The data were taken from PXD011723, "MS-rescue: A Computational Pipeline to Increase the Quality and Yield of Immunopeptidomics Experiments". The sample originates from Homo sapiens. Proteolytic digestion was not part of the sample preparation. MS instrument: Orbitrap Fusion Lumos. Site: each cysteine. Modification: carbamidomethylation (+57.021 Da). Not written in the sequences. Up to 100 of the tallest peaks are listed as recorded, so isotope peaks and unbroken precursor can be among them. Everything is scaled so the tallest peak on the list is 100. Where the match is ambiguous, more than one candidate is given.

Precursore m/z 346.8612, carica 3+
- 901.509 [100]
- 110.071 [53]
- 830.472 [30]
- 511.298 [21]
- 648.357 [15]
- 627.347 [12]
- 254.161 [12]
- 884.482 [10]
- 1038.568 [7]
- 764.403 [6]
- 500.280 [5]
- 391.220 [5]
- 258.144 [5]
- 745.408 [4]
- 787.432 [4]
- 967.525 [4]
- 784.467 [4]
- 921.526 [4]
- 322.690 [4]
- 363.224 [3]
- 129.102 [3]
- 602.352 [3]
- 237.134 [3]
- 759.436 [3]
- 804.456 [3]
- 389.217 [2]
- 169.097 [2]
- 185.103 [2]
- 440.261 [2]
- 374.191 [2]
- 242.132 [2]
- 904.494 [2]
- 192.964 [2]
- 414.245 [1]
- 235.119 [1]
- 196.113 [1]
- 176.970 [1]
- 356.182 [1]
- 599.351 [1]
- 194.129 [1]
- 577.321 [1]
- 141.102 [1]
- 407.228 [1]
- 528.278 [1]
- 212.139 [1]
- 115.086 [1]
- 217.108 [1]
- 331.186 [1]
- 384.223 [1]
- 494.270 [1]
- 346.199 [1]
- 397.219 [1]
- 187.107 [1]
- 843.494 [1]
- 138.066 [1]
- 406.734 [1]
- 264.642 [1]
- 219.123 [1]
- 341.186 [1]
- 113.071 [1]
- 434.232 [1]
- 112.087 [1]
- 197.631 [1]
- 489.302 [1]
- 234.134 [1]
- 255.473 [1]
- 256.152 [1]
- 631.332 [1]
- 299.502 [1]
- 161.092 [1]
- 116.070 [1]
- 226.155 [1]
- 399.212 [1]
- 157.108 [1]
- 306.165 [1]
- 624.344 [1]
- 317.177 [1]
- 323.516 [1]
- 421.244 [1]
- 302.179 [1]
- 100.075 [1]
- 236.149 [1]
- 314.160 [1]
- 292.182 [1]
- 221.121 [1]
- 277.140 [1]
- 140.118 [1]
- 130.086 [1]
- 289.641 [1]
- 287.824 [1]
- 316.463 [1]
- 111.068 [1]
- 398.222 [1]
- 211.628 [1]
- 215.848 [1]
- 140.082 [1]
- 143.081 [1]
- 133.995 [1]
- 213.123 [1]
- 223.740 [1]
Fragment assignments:
- y2, 161.092
- y3, 258.144
- y4, 414.245
- y5, 511.298
- y5++, 256.152
- y6, 648.357
- y7, 804.456
- y8, 901.509
- b2, 235.119
- b3, 391.220
- b3++, 196.113
- b4, 528.278
- b4++, 264.642
- y2-H2O, 143.081
- y4-NH3, 397.219
- y5-NH3, 494.270
- y6-NH3, 631.332
- y7-NH3, 787.432
- y8-NH3, 884.482
- b2-H2O, 217.108
- b3-NH3, 374.191
- b3-H2O++, 187.107
- b6-NH3, 764.403
- a3, 363.224
- a4, 500.280
- precursor-NH3+++, 341.186
- precursor, 1038.568
- internal-PA-CO, 141.102
- internal-PA, 169.097
- internal-PR, 254.161
- H immonium, 110.071
- R-NH3 immonium, 112.087
- y4-NH3 13C, 398.222
What it could be:
* HPRHPRPAA [99%]
Formula: C45H71N19O10
Mass error: -1.3 ppm
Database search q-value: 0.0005
Protein's organism: Homo sapiens
Residues the ladder does not order: none